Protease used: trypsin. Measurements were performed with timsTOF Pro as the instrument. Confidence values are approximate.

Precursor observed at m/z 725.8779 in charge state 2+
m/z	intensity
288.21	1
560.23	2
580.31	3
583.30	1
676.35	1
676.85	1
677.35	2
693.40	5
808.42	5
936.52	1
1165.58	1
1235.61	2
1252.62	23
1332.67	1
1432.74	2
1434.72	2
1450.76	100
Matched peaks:
- y2, 288.21
- y4, 580.31
- y9(2+), 583.30
- y11(2+), 676.35
- y5, 693.40
- y6, 808.42
- y7, 936.52
- y9, 1165.58
- y10-17, 1235.61
- y10, 1252.62
- prec, 1450.76
Sequence: VVSNDKDLYELR
Est. probability: 0.90
Calculated mass: 1449.7464 Da
Share of listed intensity explained: 93%
Bond coverage: 8 of 11
Neutral mass: 1449.741 Da
Order not fixed by the main ion series: N4-D5, Y9-E10, L11-R12